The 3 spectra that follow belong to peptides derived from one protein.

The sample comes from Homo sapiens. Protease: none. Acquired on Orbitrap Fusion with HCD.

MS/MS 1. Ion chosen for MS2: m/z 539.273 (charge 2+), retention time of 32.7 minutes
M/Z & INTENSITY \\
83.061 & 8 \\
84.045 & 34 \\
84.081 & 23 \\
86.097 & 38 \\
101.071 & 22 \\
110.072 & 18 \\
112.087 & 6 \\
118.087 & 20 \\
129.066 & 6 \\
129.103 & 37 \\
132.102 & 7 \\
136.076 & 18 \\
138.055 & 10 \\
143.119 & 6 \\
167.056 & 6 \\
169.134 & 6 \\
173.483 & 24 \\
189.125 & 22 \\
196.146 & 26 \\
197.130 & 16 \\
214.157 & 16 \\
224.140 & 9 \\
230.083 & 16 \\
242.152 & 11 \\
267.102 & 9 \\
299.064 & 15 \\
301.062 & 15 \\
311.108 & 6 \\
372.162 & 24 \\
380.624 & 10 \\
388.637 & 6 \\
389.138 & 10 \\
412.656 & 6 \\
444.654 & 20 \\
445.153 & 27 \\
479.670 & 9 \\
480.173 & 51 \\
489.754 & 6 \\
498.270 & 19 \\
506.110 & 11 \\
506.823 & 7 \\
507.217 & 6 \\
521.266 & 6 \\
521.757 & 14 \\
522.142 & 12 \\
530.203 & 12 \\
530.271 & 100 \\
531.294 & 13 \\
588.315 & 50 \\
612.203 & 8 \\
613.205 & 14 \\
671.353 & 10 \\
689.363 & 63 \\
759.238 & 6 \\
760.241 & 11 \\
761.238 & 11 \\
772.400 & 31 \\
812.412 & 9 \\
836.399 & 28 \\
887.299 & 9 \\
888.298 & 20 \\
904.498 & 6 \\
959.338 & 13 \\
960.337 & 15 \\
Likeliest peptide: QLM(ox)TGGREGL
Match probability: 0.99
Runners-up: none in contention
Peak assignments: E-H2O immonium = 84.045, L/I immonium = 86.097, a1 = 101.071, R-NH3 immonium = 112.087, y1 = 132.102, y2 = 189.125, a2 = 214.157, b2-H2O = 224.140, b2 = 242.152, b3-NH3 = 372.162, precursor-H2O^2 = 530.271, y5 = 531.294, y6 = 588.315, y7-H2O = 671.353, y7 = 689.363, y8-CH4SO = 772.400, y8 = 836.399

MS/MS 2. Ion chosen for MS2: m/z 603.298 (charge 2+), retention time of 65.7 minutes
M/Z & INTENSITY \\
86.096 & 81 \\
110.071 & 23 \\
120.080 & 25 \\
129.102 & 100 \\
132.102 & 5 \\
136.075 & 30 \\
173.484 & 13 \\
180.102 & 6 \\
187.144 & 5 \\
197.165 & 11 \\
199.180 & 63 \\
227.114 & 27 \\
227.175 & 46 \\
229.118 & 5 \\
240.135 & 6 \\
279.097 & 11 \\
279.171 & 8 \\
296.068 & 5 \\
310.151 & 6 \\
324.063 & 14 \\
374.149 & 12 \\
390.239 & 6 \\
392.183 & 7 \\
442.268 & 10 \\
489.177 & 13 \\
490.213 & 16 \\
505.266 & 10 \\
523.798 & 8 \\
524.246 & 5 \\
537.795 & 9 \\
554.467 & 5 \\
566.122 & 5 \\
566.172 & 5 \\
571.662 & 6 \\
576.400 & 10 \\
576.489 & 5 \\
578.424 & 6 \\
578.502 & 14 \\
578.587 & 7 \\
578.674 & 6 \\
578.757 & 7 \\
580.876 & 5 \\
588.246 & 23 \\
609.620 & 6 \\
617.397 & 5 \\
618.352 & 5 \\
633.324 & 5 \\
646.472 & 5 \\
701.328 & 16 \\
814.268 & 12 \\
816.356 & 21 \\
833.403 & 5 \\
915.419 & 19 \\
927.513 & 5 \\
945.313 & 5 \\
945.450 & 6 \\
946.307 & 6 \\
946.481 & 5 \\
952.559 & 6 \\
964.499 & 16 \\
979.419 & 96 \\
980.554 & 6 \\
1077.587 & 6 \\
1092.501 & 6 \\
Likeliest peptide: IIYDIVDM(ox)HA
Match probability: 0.99
Runners-up: none in contention
Peak assignments: L/I immonium = 86.096, H immonium = 110.071, Y immonium = 136.075, a2 = 199.180, y2 = 227.114, b2 = 227.175, int. DI = 229.118, int. YD = 279.097, y3-CH4SO = 310.151, y3 = 374.149, b3 = 390.239, int. IYD = 392.183, y4 = 489.177, y8^2 = 490.213, b4 = 505.266, y5-CH4SO = 524.246, y5 = 588.246, b5 = 618.352, y6 = 701.328, y7 = 816.356, y8-CH4SO = 915.419, y8 = 979.419, y9 = 1092.501
Apparently also in the isolation window: KIAEKIDEFL (2+), giving y1 = 132.102, y2 = 279.171, b4 = 442.268, b8 = 927.513, y8 = 964.499, y9 = 1077.587

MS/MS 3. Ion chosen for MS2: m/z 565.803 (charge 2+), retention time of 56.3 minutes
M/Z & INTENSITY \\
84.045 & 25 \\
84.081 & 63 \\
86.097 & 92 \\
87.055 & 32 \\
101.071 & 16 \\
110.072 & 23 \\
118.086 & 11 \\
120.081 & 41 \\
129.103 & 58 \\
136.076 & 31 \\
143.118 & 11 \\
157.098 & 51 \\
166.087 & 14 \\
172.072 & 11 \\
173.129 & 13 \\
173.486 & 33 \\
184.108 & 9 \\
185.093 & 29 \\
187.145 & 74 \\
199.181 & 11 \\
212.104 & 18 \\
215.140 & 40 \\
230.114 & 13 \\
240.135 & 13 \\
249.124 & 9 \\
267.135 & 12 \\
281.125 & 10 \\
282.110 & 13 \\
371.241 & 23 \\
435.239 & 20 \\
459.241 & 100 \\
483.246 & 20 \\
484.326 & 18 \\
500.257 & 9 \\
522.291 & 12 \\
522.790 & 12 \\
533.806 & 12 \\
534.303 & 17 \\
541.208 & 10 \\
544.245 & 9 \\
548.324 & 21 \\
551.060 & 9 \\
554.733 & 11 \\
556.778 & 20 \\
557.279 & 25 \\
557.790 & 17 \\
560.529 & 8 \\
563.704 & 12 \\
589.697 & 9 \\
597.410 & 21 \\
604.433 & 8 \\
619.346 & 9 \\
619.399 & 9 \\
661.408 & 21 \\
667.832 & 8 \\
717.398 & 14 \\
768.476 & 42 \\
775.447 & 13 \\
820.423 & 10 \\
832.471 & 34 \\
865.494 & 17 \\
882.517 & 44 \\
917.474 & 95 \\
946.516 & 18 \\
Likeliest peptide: SPNGNLIRM(ox)L
Match probability: 0.99
Runners-up: none in contention
Peak assignments: L/I immonium = 86.097, N immonium = 87.055, a2 = 157.098, b2 = 185.093, y2-CH4SO = 215.140, b3-H2O = 281.125, b3-NH3 = 282.110, y3-CH4SO = 371.241, y3 = 435.239, y4-CH4SO = 484.326, b9^2 = 500.257, y9^2 = 522.291, y9^2 M+1 = 522.790, precursor-CH4SO^2 = 533.806, y4 = 548.324, y5-CH4SO = 597.410, y5 = 661.408, y7-CH4SO = 768.476, y6 = 775.447, y7 = 832.471, y8-CH4SO = 882.517, y8 = 946.516

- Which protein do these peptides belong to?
  Cohesin subunit SA-1 (STAG1, Q8WVM7).

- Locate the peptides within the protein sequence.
  SPNGNLIRML (459-468), QLMTGGREGL (805-814), IIYDIVDMHA (876-885).

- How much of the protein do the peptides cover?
  2% (30 of 1258 residues).